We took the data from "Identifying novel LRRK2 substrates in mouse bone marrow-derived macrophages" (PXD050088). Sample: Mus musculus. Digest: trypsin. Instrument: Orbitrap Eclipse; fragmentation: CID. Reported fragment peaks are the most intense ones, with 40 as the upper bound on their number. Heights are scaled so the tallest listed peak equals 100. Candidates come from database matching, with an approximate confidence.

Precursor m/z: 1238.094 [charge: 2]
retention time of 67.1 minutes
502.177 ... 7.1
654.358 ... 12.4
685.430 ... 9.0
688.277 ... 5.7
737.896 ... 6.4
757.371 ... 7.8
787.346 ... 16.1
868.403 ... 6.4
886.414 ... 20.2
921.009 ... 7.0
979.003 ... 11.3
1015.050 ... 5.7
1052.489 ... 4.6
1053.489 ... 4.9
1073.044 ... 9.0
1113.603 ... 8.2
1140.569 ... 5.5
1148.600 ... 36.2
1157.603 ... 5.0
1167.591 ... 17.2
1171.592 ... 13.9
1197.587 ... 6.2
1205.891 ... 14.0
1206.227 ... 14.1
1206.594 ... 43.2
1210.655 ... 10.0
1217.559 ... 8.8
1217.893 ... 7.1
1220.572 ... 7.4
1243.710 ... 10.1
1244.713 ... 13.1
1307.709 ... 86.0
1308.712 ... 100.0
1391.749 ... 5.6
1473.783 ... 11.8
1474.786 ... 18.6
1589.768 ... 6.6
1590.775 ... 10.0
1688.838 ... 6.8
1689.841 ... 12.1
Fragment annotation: 685.430 = y3, 1113.603 = y7, 1210.655 = y8, 1307.709 = y9, 1589.768 = y11, 1688.838 = y12, 688.277 = b7, 787.346 = b8, 886.414 = b9, 1243.710 = y9-CH4SO, 502.177 = b5-H2O, 868.403 = b9-H2O, 1244.713 = y9-CH4SO 13C, 1308.712 = y9 13C, 1590.775 = y11 13C, 1689.841 = y12 13C
Matches:
#1 (ac)-SSDTSPAVVTT(ph)PPPPSM(ox)PHK(tmtpro) | good
PTMs: acetylation on the N-terminus, phosphorylation on T11, oxidation on M17 and a TMTpro tag on K20
Monoisotopic mass: 2474.1725 Da
Explained intensity: 54%
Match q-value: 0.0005
Protein match: Gamma-adducin (Add3, Q9QYB5)
Protein positions: 2-21
Measured neutral mass: 2474.173 Da
Residues the ladder does not order: S1-A7, T10-T11, P14-M17, P18-K20